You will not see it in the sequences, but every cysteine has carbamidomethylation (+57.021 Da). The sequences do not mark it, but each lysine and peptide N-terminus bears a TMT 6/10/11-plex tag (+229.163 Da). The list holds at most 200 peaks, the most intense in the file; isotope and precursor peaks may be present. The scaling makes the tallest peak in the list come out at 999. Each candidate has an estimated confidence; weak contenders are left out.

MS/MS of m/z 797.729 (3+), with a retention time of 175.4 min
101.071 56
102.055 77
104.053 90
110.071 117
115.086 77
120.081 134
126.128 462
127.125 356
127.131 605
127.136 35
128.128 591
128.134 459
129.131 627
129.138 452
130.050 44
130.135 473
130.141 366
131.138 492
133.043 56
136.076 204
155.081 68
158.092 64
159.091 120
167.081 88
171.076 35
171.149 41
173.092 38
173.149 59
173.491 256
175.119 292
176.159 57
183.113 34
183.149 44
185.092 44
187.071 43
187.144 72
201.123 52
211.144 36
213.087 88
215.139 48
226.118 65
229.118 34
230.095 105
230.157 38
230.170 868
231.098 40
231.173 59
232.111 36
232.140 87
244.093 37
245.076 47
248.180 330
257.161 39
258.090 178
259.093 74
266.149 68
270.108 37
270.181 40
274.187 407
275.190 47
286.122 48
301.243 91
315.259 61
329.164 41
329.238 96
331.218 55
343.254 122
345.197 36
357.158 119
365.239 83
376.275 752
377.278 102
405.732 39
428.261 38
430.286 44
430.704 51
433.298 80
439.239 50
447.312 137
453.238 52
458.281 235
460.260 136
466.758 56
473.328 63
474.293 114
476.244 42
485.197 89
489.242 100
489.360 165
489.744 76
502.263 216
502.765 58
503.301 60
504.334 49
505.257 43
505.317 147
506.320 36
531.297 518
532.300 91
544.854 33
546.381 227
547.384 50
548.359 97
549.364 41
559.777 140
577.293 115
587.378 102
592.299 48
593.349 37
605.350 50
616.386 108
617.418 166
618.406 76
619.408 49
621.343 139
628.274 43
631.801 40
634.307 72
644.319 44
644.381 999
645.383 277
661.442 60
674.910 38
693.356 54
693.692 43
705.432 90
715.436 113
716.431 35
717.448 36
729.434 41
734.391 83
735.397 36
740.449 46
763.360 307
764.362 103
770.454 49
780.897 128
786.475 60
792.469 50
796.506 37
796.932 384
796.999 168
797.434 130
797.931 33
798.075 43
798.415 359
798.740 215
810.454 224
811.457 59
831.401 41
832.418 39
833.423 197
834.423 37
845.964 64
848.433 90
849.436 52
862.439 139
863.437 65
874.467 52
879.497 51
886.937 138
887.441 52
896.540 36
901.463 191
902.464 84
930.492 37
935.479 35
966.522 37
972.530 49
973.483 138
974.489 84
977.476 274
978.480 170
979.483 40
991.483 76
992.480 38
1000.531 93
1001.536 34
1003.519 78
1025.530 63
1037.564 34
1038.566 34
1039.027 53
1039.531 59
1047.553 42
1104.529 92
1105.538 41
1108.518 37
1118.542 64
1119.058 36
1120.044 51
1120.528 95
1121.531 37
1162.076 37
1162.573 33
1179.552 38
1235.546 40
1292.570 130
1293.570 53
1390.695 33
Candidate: TEAIPCVVGDEEVWTSDVR (confidence 99%)
PTMs: only the fixed ones
Molecular formula: C100[13C]4H164N25[15N]O36S
Theoretical neutral mass: 2390.1627 Da
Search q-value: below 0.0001
Precursor neutral mass: 2390.165 Da
Order not fixed by the main ion series: P5-C6, V13-W14, S16-D17
Peak assignments: 175.119 y1, 274.187 y2, 476.244 y4, 577.293 y5, 862.439 y7, 991.483 y8, 1120.528 y9, 1235.546 y10, 1292.570 y11, 331.218 b1, 460.260 b2, 531.297 b3, 644.381 b4, 901.463 b6, 1000.531 b7, 158.092 y1-NH3, 257.161 y2-NH3, 503.301 a3, 616.386 a4, 357.158 PCV internal, 628.274 PCVVGD internal, 102.055 Imm-E, 133.043 Imm-C(cam), 159.091 Imm-W, 230.170 cleaved tag, 126.128 reporter ion, 127.125 reporter ion, 127.131 reporter ion, 127.136 reporter ion, 128.128 reporter ion, 128.134 reporter ion, 129.131 reporter ion, 129.138 reporter ion, 130.135 reporter ion, 130.141 reporter ion, 131.138 reporter ion, 231.173 cleaved tag 13C, 275.190 y2 13C, 532.300 b3 13C, 645.383 b4 13C, 863.437 y7 13C, 902.464 b6 13C, 992.480 y8 13C, 1001.536 b7 13C, 1121.531 y9 13C, 1293.570 y11 13C

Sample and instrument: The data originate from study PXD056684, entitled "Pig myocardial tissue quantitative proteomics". Origin (species): Sus scrofa domesticus. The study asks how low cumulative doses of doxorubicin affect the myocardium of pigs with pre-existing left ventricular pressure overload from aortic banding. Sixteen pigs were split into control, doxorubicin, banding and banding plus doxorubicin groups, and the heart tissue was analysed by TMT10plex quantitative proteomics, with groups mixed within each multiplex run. Digested with trypsin. Acquisition details: instrument Orbitrap Fusion, fragmentation HCD.